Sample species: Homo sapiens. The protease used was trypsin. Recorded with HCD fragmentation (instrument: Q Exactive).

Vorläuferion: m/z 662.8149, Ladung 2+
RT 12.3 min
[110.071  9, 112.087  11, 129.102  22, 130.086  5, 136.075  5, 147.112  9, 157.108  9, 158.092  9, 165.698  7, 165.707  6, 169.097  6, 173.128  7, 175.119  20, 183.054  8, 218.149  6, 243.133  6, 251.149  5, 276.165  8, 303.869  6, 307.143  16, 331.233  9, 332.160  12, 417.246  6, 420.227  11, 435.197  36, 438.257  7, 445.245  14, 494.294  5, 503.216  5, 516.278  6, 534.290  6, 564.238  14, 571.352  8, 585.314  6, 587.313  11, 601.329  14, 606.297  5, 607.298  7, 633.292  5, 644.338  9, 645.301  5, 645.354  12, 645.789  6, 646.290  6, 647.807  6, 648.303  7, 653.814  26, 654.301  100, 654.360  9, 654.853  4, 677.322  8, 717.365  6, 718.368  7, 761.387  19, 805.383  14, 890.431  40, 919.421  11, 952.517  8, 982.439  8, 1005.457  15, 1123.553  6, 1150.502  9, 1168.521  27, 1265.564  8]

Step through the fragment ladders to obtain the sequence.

In neutral form, the 2+ precursor at m/z 662.8149 has a mass of 1323.615 Da.

The y series goes from the C-terminus, and its starting value is water plus a proton (19.018):
y1 175.119: +156.101 = R
y? 648.303: +473.184 = a gap, left open
y? 761.387: +113.084 = L/I
y? 890.431: +129.044 = E
y? 1005.457: +115.026 = D
y? 1168.521: +163.064 = Y
Interval from the last y ion to the full peptide (MH+): 156.10 = R

b ions in order from the N-terminus, measured from a proton (1.007):
b? 435.197: +434.190 = a gap, left open
b? 564.238: +129.041 = E
b? 677.322: +113.084 = L/I
b? 805.383: +128.061 = Q
b? 919.421: +114.038 = N
b? 1150.502: +231.081 = a gap that may be A + C(+57.02) (this step gives no order)
(MH+ - H2O) less the final b ion: 156.11 = R

From these steps alone: RYDELQN<231.081>R. I and L are not distinguished.

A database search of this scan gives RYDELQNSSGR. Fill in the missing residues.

231.081 = SSG (calculated 231.086)
Peptide mass: 1323.617 Da (calculated).

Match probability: 99%
Ions assigned: 175.119 -> y1, 648.303 -> y6, 761.387 -> y7, 890.431 -> y8, 1005.457 -> y9, 1168.521 -> y10, 435.197 -> b3, 564.238 -> b4, 677.322 -> b5, 805.383 -> b6, 919.421 -> b7, 1150.502 -> b10, 157.108 -> y1-H2O, 158.092 -> y1-NH3, 503.216 -> y5-NH3, 653.814 -> parent-H2O++, 654.301 -> parent-NH3++, 243.133 -> internal EL, 112.087 -> imm. R-NH3, 136.075 -> imm. Y